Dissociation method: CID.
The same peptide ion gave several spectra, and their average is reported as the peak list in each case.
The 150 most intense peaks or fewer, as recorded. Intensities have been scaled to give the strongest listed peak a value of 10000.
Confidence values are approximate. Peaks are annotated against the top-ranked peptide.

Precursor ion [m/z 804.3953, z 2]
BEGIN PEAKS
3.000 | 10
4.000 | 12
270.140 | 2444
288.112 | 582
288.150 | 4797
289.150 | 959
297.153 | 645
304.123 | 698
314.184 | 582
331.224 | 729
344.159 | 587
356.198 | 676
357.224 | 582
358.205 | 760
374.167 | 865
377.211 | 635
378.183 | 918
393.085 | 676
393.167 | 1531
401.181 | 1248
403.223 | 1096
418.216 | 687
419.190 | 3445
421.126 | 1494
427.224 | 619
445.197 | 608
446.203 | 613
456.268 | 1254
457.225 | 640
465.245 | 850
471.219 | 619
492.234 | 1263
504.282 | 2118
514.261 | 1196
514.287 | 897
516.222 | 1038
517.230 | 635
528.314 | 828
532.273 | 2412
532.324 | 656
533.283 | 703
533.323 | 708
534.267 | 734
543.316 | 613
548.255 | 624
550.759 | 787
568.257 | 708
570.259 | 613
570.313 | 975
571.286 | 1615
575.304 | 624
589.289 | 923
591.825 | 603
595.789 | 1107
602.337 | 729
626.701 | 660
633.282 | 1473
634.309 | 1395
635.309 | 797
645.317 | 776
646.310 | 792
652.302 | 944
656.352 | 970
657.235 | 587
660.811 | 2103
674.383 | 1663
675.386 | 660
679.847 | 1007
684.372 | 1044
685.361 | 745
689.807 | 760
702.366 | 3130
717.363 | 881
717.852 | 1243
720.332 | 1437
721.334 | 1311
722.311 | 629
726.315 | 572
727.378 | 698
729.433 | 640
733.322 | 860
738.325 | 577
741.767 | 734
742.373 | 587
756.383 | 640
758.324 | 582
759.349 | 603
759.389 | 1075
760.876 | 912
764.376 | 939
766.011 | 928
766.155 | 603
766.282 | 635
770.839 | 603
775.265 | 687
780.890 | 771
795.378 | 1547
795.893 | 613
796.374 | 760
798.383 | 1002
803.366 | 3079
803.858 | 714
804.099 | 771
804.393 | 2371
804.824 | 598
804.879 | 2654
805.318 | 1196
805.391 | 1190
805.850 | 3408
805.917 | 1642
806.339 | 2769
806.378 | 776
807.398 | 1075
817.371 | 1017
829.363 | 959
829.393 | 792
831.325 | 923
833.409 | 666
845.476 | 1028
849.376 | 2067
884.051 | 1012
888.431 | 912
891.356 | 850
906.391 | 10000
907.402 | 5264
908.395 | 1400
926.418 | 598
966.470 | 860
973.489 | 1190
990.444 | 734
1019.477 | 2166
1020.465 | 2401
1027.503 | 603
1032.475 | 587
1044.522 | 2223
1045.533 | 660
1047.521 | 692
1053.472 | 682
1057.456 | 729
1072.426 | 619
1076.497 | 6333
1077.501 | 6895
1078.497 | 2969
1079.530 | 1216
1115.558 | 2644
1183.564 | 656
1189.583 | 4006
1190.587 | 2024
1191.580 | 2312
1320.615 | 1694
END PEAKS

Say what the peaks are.
720.33 -> y6, 849.38 -> y7 +E, 906.39 -> y8 +G, 1019.48 -> y9 +L, 1076.50 -> y10 +G, 1189.58 -> y11 +L, 1320.62 -> y12 +M, 660.81 -> y12(2+), 717.36 -> y13(2+) +I, 760.88 -> y14(2+) +S, 288.15 -> b3 +SSI, 419.19 -> b4 +M, 532.27 -> b5 +L, 589.29 -> b6 +G, 702.37 -> b7 +L, 759.39 -> b8 +G, 888.43 -> b9 +E, 445.20 -> y8-NH3(2+), 652.30 -> y12-NH3(2+), 270.14 -> b3-H2O, 401.18 -> b4-H2O, 514.26 -> b5-H2O, 571.29 -> b6-H2O, 684.37 -> b7-H2O, 504.28 -> a5, 674.38 -> a7, 795.38 -> precursor-H2O(2+), 804.39 -> precursor(2+), 288.11 -> internal GET, 358.21 -> internal IML, 289.15 -> b3 M+1, 533.28 -> b5 M+1, 675.39 -> a7 M+1, 717.85 -> y13(2+) M+1, 721.33 -> y6 M+1, 795.89 -> precursor-H2O(2+) M+1, 907.40 -> y8 M+1, 908.40 -> y8 M+2, 1020.47 -> y9 M+1, 1077.50 -> y10 M+1, 1078.50 -> y10 M+2, 1190.59 -> y11 M+1, 1191.58 -> y11 M+2

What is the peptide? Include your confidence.
SSIMLGLGETDEEVK
P(correct): 0.99

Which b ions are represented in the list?
b3, b4, b5, b6, b7, b8 and b9.